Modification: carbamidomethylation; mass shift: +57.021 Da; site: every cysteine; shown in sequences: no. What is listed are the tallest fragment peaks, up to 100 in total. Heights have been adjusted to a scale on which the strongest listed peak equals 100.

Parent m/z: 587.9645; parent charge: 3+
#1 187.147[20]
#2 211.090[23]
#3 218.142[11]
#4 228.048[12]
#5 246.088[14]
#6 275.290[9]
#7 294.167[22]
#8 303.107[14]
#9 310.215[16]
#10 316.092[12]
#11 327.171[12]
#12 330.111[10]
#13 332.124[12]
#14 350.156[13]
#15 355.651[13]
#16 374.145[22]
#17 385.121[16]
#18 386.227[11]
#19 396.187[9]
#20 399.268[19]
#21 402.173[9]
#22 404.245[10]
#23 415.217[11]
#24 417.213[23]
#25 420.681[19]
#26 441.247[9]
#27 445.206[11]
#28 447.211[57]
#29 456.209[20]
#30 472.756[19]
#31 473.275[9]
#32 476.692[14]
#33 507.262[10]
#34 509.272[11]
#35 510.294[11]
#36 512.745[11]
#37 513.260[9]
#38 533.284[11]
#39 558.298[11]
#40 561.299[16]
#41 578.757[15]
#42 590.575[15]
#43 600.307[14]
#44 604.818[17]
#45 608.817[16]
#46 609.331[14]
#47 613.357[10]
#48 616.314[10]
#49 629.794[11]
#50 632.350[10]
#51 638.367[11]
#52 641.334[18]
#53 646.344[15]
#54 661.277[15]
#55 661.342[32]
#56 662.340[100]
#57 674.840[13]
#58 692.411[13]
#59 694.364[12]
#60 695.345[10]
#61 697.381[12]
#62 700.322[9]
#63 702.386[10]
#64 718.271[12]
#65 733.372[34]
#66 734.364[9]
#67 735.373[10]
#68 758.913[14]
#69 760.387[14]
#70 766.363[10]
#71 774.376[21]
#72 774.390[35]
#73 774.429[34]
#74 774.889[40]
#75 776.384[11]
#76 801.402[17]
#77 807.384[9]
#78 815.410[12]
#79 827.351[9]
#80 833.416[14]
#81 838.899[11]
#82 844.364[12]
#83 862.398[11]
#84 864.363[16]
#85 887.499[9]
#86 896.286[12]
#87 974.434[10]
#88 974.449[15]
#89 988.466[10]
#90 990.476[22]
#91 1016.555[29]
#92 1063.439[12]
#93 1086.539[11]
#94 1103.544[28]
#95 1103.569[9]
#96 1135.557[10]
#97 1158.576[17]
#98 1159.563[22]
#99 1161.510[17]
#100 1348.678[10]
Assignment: TLAEMLLQEAEEEKK
How sure: high, 99%
Other contenders: none close
Calculated monoisotopic mass: 1760.8866 Da | Precursor error: -8.5 ppm | Protein: Olfactomedin-like protein 1 (OLFML1, Q6UWY5) | Location: 118-132 | Protein's organism: Homo sapiens | Observed mass: 1760.872 Da
Ions assigned: 662.340 = y5, 774.889 = y13^2+ 13C, 774.390 = y13^2+, 733.372 = y6, 990.476 = y8, 187.147 = a2, 641.334 = b6-H2O, 608.817 = y10^2+, 600.307 = y10-NH3^2+, 415.217 = b4, 533.284 = y4, 1086.539 = y9-NH3, 404.245 = y3, 1103.569 = y9

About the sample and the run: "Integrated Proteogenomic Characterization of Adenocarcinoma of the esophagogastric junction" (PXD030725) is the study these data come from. Biological source: Homo sapiens. The sample: material: esophagogastric junction tissue. Proteins were proteolysed with trypsin. Instrument of acquisition: autoflex.